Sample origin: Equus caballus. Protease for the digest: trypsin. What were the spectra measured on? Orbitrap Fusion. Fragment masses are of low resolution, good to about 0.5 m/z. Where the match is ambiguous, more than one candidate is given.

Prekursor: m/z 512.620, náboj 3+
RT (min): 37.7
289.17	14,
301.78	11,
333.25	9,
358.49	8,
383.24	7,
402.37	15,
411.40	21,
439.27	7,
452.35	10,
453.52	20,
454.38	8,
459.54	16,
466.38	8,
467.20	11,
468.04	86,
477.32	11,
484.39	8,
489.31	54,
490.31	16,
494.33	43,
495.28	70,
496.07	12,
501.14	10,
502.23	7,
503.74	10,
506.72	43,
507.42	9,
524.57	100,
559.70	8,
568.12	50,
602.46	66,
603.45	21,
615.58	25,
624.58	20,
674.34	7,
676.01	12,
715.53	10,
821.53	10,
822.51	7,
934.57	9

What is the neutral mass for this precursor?
Computed: 1534.838 Da. Method: (m/z − 1.00728) × 3.

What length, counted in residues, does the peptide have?
13 amino acid residues.

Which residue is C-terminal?
R = arginine.

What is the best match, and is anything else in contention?
RGQAFNFLLSLNR
Reliability: firm
Not ruled out: -

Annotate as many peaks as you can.
289.17 = y2; 301.78 = y5 2+; 358.49 = y6 2+; 402.37 = y3; 411.40 = b7 2+; 468.04 = b8 2+; 489.31 = y4; 490.31 = y4 M+1; 506.72 = prec-H2O 3+; 524.57 = b9 2+; 568.12 = b10 2+; 602.46 = y5; 603.45 = y5 M+1; 615.58 = b11-H2O 2+; 624.58 = b11 2+; 674.34 = b6; 715.53 = y6; 821.53 = b7; 822.51 = b7 M+1; 934.57 = b8

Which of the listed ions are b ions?
b6, b7, b8, b9, b10 and b11.

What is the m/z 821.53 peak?
The m/z 821.53 peak is b7, meaning the first 7 residues (RGQAFNF), charge 1+.

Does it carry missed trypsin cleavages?
1 missed, following R1.

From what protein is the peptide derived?
protein-glutamine gamma-glutamyltransferase (TGM3, F6YMM5), residues 34 to 46.